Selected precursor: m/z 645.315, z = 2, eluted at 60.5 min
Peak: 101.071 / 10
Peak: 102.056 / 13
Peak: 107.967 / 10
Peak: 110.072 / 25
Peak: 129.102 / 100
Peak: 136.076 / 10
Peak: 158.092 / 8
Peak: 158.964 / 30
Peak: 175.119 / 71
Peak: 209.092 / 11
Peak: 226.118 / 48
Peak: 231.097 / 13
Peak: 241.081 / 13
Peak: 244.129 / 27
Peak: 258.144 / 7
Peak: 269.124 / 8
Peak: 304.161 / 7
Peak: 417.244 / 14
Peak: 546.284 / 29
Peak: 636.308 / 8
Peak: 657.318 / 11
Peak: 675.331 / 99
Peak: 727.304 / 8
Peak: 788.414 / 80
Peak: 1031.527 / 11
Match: EEDKIEEIER (high, 99%)
Formula: C53H88N14O23; Monoisotopic mass: 1288.6147 Da; Backbone bonds with an ion: 7 of 9; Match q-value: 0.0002; From protein: Chromodomain-helicase-DNA-binding protein 3 (CHD3, Q12873); Protein positions: 1295-1304; Precursor neutral mass: 1288.615 Da
What each peak is:
  102.06 a1
  158.09 y1-NH3
  175.12 y1
  231.10 a2
  241.08 b2-H2O
  244.13 DK internal
  304.16 y2
  417.24 y3
  546.28 y4
  636.31 p-H2O++
  657.32 y5-H2O
  675.33 y5
  788.41 y6
  1031.53 y8

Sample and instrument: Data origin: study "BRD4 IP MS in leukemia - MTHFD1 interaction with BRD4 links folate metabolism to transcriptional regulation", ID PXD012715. The sample material stems from Homo sapiens. Sample conditions: material: nuclear extract of leukemia cells; treatment: anti-BRD4 pull-down; extract: BRD4 immunopurification, on-bead digest. enzyme=trypsin. Note that the data were acquired on Q Exactive with HCD fragmentation.